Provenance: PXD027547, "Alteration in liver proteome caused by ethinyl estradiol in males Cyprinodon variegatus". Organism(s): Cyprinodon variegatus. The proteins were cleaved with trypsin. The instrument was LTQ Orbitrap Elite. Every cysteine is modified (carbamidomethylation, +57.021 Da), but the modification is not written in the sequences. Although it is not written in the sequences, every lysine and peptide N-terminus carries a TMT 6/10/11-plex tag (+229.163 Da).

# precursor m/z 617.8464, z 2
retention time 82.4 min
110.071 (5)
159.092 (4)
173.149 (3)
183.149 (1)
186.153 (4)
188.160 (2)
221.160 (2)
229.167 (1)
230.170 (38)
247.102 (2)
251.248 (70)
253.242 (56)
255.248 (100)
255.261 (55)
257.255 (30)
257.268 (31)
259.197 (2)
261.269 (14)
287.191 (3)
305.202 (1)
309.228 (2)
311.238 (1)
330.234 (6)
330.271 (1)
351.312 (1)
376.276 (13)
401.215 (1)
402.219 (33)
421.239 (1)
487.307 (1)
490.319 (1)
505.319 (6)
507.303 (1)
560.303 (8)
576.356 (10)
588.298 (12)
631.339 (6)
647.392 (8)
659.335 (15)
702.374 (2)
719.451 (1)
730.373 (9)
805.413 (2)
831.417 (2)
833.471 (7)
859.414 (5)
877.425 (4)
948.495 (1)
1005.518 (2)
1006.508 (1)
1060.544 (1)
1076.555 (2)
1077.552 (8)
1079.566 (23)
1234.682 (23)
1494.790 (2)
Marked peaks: [(376.276, "y1 +K"), (505.319, "y2 +E"), (576.356, "y3 +A"), (647.392, "y4 +A"), (833.471, "y5 +W"), (948.495, "y6 +D"), (287.191, "b1 +G"), (402.219, "b2 +D"), (588.298, "b3 +W"), (659.335, "b4 +A"), (730.373, "b5 +A"), (859.414, "b6 +E"), (487.307, "y2-H2O"), (259.197, "a1"), (560.303, "a3"), (631.339, "a4"), (702.374, "a5"), (831.417, "a6"), (1234.682, "p"), (159.092, "immonium W"), (230.170, "tag ion")]
Possible sequences:
* GDWAAEK (prob. 0.99)
PTMs: only the fixed ones | Share of listed intensity explained: 32% | Bond coverage: 6 of 6 | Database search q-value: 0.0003